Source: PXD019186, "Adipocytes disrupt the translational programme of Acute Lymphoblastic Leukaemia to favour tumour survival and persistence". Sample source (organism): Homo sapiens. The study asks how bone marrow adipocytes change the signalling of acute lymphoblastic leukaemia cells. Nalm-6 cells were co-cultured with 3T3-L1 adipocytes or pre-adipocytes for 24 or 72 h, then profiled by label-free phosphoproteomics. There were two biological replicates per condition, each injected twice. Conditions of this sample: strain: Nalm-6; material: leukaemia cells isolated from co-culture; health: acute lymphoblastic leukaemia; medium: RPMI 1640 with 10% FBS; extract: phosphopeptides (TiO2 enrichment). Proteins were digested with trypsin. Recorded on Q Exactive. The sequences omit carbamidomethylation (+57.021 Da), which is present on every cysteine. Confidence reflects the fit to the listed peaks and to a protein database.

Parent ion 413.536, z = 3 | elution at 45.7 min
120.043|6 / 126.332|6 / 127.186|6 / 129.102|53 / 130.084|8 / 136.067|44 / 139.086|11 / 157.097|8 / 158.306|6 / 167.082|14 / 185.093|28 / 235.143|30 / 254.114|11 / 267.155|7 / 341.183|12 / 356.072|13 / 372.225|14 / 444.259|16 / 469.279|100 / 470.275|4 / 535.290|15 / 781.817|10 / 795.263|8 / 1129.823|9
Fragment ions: 372.23 y3 | 469.28 y4 | 235.14 y4^2 | 444.26 y8^2 | 185.09 b2 | 129.10 y1-H2O | 167.08 b2-H2O | 254.11 b3-H3PO4 | 535.29 b6-H3PO4 | 157.10 a2
Peptide candidates:
1. SPS[Phospho]PALHPPQK [55%]
2. S[Phospho]PSPALHPPQK [40%]
The doubt is over which residue is modified.
Neutral mass: 1237.586 Da